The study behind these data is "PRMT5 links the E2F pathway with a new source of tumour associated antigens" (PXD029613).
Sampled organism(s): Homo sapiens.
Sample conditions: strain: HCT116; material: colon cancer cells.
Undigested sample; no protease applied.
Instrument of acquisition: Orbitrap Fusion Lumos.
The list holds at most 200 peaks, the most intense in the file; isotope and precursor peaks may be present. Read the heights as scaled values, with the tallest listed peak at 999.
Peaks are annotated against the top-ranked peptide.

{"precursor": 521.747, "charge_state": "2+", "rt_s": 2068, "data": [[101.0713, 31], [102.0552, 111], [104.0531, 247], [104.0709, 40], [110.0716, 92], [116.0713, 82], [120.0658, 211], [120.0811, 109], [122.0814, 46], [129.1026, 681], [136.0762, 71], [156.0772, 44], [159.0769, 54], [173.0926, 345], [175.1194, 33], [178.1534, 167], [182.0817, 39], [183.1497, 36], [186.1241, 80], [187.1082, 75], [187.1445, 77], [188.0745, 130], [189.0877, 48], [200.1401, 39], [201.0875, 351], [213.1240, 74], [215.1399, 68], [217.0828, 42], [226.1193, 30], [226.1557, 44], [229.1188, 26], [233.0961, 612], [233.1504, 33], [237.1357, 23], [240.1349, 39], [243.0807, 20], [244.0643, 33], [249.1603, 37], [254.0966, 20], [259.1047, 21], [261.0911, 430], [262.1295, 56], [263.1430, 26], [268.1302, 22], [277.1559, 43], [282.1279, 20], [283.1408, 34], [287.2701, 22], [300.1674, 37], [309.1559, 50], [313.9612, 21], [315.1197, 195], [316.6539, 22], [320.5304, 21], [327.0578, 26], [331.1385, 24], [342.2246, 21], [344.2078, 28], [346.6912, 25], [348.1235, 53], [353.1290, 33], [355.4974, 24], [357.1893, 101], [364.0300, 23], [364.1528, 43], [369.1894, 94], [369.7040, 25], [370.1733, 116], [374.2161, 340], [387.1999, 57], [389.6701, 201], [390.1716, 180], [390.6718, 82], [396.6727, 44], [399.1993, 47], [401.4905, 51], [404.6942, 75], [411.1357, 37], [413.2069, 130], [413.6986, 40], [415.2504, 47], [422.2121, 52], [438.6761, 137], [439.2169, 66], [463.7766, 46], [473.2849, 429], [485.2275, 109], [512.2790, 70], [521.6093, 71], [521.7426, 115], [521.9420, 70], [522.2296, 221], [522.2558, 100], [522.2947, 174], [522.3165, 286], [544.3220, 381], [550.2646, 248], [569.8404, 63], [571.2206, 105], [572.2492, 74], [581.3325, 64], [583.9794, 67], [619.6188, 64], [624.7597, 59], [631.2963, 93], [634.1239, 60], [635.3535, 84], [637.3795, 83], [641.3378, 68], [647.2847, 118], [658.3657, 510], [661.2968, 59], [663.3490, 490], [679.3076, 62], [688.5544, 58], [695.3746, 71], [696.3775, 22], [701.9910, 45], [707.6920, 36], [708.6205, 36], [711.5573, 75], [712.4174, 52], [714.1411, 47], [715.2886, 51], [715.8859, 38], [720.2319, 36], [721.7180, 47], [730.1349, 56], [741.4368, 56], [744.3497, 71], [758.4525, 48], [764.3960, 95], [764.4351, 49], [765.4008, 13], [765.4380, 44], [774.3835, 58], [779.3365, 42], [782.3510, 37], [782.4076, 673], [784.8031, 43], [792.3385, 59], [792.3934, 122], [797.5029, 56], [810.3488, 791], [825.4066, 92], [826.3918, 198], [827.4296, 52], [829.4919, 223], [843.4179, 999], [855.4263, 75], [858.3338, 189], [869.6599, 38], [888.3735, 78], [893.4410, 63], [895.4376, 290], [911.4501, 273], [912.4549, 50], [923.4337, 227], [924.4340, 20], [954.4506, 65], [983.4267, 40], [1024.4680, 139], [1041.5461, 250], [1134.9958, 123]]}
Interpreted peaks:
810.3488 → b(7)
782.4076 → y(7)
233.0961 → a(2)
261.0911 → b(2)
895.4376 → a(8)
911.4501 → y(8)
104.0531 → Imm-M
923.4337 → b(8)
120.0658 → y(1)
647.2847 → b(6)
102.0552 → y(1)-H2O
764.3960 → y(7)-H2O
136.0762 → Imm-Y
695.3746 → y(6)
215.1399 → y(2)-H2O
581.3325 → y(5)
893.4410 → y(8)-H2O
792.3385 → b(7)-H2O
387.1999 → internal SNGK
348.1235 → b(3)
912.4549 → y(8) isotope
396.6727 → b(7)-H2O^2
782.3510 → a(7)
300.1674 → internal NGK
233.1504 → y(2)
696.3775 → y(6) isotope
259.1047 → internal SNG
924.4340 → b(8) isotope
243.0807 → b(2)-H2O
765.4008 → y(7)-H2O isotope
Call: MESNGKYIT
Confidence in the match: very high
Mods: none
Calculated monoisotopic mass: 1041.4801 Da
Share of listed intensity explained: 26%
Backbone bonds with an ion: 7 of 8
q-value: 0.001
Protein's organism: Homo sapiens
Precursor neutral mass: 1041.479 Da